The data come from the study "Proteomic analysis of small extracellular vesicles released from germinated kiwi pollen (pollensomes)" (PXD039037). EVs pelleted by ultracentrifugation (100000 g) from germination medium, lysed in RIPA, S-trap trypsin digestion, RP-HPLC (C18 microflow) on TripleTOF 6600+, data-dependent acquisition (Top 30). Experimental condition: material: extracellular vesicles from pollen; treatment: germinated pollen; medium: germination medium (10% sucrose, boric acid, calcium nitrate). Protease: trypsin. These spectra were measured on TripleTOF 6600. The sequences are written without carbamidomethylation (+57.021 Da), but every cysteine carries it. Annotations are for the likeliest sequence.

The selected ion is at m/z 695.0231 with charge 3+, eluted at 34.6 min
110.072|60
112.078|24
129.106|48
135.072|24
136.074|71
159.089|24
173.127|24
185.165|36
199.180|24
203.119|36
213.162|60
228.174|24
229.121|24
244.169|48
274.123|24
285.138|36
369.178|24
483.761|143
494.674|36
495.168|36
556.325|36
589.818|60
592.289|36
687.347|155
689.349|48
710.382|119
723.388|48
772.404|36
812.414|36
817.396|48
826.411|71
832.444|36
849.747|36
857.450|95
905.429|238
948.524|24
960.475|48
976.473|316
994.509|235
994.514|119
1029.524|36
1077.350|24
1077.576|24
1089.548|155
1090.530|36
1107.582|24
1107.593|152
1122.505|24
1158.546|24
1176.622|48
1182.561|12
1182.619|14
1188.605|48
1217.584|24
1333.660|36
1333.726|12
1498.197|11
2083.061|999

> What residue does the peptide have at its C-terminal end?
The residue is lysine (K).

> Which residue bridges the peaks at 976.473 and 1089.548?
Observed difference: 113.075. Matching residue: leucine or isoleucine (L/I). Residue mass: 113.084.

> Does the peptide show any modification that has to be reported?
No, none to report.

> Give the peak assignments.
y4 = 592.289 | y7 = 905.429 | y8 = 976.473 | y9 = 1089.548 | y11^2 = 687.347 | b2 = 229.121 | b6 = 710.382 | b7 = 857.450 | b8 = 994.509 | b9 = 1107.593 | b10^2 = 589.818 | b14^2 = 826.411 | b14-H2O^2 = 817.396 | p-NH3^3 = 689.349 | p = 2083.061 | imm H = 110.072 | imm W = 159.089

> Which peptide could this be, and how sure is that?
DLLRPDFHIAAQNCWVK 99%

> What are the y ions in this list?
y4, y7, y8, y9 and y11.

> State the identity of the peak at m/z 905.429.
At m/z 905.429: y7, corresponding to the last 7 residues (AQNCWVK), charge 1+.